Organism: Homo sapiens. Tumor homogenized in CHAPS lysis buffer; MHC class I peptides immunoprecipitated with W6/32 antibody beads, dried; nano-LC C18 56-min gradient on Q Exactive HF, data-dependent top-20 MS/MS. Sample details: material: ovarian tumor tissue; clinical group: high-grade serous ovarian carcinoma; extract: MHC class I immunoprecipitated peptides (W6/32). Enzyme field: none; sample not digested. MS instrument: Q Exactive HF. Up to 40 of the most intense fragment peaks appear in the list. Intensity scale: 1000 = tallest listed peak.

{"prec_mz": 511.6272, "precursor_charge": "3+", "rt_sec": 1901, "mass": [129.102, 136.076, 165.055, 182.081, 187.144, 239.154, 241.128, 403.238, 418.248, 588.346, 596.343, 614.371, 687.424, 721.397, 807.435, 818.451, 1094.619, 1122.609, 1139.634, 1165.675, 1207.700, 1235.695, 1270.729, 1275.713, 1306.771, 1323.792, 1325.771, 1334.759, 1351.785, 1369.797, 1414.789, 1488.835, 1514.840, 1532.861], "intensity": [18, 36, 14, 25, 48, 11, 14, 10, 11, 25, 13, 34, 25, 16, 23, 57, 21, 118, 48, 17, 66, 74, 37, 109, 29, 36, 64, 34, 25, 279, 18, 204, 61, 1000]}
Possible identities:
#1 TRLSRTPGNRIVY [0.99]
Chemical formula: C66H113N23O19; Theoretical neutral mass: 1531.8583 Da; Precursor error: +1.0 ppm; Share of listed intensity explained: 63%; Cleavages seen: 6 of 12; Protein match: Large ribosomal subunit protein eL34 (RPL34, P49207); Organism: Homo sapiens; Order not shown by the fragments: T1-R2, L3-R5, G8-R10, I11-V12
Annotated peaks:
y1 +Y	182.081
y6	721.397
y7 +P	818.451
y11	1275.713
b5	614.371
b10	1139.634
b12 +IV	1351.785
y12-NH3	1414.789
b2-NH3	241.128
b10-NH3	1122.609
b11-NH3	1235.695
b12-NH3	1334.759
a12	1323.792
prec	1532.861
Imm-Y	136.076